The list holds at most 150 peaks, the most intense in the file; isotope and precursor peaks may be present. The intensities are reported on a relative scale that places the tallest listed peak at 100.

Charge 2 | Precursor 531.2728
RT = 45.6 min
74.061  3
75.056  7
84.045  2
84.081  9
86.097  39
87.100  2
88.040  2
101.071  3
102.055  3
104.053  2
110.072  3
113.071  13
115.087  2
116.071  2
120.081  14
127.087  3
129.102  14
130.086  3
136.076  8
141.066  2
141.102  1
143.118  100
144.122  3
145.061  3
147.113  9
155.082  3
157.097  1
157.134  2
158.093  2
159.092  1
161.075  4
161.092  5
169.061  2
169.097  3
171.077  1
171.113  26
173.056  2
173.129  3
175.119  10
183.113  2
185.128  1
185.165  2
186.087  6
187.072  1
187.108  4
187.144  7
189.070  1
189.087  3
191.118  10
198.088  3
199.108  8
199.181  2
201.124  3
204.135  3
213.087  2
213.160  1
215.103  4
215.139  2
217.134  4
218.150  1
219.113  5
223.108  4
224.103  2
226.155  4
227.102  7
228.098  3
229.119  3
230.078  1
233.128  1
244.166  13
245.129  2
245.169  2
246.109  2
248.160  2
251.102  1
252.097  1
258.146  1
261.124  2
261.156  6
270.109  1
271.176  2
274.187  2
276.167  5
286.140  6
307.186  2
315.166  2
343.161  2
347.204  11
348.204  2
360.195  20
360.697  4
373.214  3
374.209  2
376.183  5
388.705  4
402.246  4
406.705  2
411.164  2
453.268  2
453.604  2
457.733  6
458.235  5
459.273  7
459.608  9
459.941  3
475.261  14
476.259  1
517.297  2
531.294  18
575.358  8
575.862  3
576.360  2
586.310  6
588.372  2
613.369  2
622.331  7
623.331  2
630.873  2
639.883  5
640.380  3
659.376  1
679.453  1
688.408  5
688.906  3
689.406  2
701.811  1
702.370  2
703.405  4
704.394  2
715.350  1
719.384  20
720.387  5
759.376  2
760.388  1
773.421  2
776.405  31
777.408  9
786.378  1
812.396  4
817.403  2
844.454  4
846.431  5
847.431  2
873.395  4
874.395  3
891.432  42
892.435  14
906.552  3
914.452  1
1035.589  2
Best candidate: GIDGPFQATR, very strong, 99%
Molecular formula: C46H72N14O15 | Share of listed intensity explained: 53% | Cleavages seen: 8 of 9 | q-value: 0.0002 | Residues the ladder does not order: G1-I2
Identified fragments:
74.061  immonium T
84.045  immonium Q-NH3
86.097  immonium L/I
87.100  immonium L/I M+1
88.040  immonium D
101.071  immonium Q
120.081  immonium F
127.087  internal GP-CO
143.118  a2
144.122  a2 M+1
145.061  internal DG-CO
155.082  internal GP
158.093  y1-NH3
171.113  b2
173.056  internal DG
175.119  y1
201.124  internal ID-CO
217.134  internal PF-CO
229.119  internal ID
245.129  internal PF
258.146  a3
270.109  internal DGP
276.167  y2
286.140  b3
315.166  a4
343.161  b4
347.204  y3
348.204  y3 M+1
360.195  y6++
360.697  y6++ M+1
388.705  y7++
475.261  y4
622.331  y5
623.331  y5 M+1
719.384  y6
720.387  y6 M+1
759.376  y7-NH3
776.405  y7
777.408  y7 M+1
786.378  b8
891.432  y8
892.435  y8 M+1

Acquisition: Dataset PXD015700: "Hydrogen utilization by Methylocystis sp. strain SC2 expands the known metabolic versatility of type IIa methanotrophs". The analysed material came from Methylocystis hydrogenophila. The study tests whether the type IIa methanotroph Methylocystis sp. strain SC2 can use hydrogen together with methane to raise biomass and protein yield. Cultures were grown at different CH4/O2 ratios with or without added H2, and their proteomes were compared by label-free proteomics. Recorded for this sample: strain: SC2; material: cells. The proteins were cleaved with trypsin. Recorded on Q Exactive.